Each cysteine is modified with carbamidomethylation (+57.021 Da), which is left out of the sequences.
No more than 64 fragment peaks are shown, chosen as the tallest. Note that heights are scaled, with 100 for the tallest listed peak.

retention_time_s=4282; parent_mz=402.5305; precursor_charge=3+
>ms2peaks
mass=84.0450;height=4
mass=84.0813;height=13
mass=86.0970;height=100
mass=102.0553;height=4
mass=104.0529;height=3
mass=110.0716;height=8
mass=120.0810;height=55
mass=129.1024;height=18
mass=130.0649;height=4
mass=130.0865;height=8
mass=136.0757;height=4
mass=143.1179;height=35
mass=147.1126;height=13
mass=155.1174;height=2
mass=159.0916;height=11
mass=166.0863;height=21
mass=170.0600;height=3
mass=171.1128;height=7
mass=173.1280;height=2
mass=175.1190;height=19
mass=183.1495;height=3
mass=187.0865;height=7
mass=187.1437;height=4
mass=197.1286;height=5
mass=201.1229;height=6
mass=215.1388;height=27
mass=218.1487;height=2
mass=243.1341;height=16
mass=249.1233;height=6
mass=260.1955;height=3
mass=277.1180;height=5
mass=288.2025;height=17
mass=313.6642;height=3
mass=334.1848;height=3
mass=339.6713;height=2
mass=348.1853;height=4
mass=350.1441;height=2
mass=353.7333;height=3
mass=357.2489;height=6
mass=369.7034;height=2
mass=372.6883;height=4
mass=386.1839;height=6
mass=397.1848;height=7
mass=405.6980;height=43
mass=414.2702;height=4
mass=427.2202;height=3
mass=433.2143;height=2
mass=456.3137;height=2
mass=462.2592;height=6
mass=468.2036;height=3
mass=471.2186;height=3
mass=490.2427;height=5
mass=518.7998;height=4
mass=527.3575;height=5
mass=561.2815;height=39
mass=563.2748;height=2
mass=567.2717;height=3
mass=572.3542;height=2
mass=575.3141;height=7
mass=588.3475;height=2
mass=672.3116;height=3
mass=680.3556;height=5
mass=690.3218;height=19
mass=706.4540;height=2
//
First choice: KGQFPHDMVF
Conf.: very likely, 90%
Mods: none | Molecular formula: C56H80N14O14S | Calculated mass: 1204.5699 Da | Share of listed intensity explained: 26% | Bond coverage: 4 of 9 | Taxon: Nematostella vectensis | Measured neutral mass: 1204.570 Da | Order taken from the database: K1-H6
Annotated peaks: 166.0863 y1, 348.1853 b6^2, 405.6980 b7^2, 471.2186 b8^2, 339.6713 b6-17^2, 397.1848 b7-17^2, 350.1441 internal PHD, 84.0450 imm Q-17, 84.0813 imm K-17, 104.0529 imm M, 110.0716 imm H, 120.0810 imm F

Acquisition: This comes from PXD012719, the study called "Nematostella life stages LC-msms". The sample analysed here came from Nematostella vectensis. Eggs dejellied with cysteine; lysis in 8 M urea/ammonium bicarbonate, DTT/iodoacetamide, trypsin digestion, C18 StageTip desalting; nanoUHPLC 180-min gradient on 50 cm PepMap C18, Q Exactive Plus, data-dependent top-15 HCD. Digestion was done with trypsin. The experiment used HCD for fragmentation.